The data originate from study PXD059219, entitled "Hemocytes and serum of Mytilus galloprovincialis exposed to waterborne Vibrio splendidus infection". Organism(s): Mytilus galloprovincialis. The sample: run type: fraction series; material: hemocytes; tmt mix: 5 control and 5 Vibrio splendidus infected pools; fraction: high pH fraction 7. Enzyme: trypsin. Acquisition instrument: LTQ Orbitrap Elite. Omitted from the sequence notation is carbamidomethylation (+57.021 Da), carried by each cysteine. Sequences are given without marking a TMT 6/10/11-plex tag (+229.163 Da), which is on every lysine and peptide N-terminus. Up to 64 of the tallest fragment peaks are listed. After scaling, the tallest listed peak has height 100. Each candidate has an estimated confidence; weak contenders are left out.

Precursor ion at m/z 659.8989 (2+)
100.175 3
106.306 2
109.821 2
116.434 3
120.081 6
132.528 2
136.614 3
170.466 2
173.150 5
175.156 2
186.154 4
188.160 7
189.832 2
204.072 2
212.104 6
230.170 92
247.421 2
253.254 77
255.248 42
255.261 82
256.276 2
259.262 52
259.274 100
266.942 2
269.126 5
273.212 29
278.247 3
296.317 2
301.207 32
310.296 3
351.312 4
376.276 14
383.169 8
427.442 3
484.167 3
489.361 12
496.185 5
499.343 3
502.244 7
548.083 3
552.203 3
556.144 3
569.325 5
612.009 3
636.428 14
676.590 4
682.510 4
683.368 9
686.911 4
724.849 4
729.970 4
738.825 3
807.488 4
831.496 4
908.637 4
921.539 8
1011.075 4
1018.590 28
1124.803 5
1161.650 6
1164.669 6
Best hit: APNGNFLK
Confidence in the match: very strong
Modifications: only the fixed ones
Chemical formula: C55[13C]8H101N13[15N]2O15
Calculated mass: 1317.7811 Da
Mass error: +1.7 ppm
Cleavages seen: 7 of 7
Order taken from the database: none
Peaks accounted for:
- 120.08: imm. F
- 230.17: tag ion
- 269.13: int(PNG)
- 273.21: a1
- 301.21: b1
- 376.28: y1
- 383.17: int(PNGN)
- 489.36: y2
- 569.33: b4
- 636.43: y3
- 683.37: b5
- 807.49: y5
- 921.54: y6
- 1018.59: y7